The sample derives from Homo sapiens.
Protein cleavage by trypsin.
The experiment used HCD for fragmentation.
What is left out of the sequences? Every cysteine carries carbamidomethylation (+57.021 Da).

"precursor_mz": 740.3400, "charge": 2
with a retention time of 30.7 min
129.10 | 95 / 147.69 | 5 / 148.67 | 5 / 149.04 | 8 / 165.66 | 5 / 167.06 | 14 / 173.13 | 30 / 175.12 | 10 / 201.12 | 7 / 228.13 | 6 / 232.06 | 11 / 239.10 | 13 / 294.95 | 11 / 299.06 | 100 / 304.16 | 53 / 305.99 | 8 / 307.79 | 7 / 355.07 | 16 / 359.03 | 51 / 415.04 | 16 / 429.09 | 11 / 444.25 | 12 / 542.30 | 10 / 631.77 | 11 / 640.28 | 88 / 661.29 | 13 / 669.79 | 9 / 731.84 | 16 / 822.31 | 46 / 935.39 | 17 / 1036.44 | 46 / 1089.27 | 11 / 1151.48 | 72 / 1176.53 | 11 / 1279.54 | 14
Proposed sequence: SIKDTICN(+0.98)QDER
Match confidence: tentative
Alternative assignments: SIKDTICNQ(+0.98)DER - tentative
The peaks do not settle the modification site.
Measured neutral mass: 1478.665 Da
Fragment assignments (first sequence):
129.10 | 95 <unknown> / 147.69 | 5 <unknown> / 148.67 | 5 <unknown> / 149.04 | 8 <unknown> / 165.66 | 5 <unknown> / 167.06 | 14 <unknown> / 173.13 | 30 <a2> / 175.12 | 10 <y1> / 201.12 | 7 <b2> / 228.13 | 6 <unknown> / 232.06 | 11 <unknown> / 239.10 | 13 <unknown> / 294.95 | 11 <unknown> / 299.06 | 100 <unknown> / 304.16 | 53 <y2> / 305.99 | 8 <unknown> / 307.79 | 7 <unknown> / 355.07 | 16 <unknown> / 359.03 | 51 <unknown> / 415.04 | 16 <unknown> / 429.09 | 11 <unknown> / 444.25 | 12 <b4> / 542.30 | 10 <unknown> / 631.77 | 11 <y10-NH3^2+> / 640.28 | 88 <y10^2+> / 661.29 | 13 <unknown> / 669.79 | 9 <unknown> / 731.84 | 16 <precursor-NH3^2+> / 822.31 | 46 <y6> / 935.39 | 17 <y7> / 1036.44 | 46 <y8> / 1089.27 | 11 <unknown> / 1151.48 | 72 <y9> / 1176.53 | 11 <b10> / 1279.54 | 14 <unknown>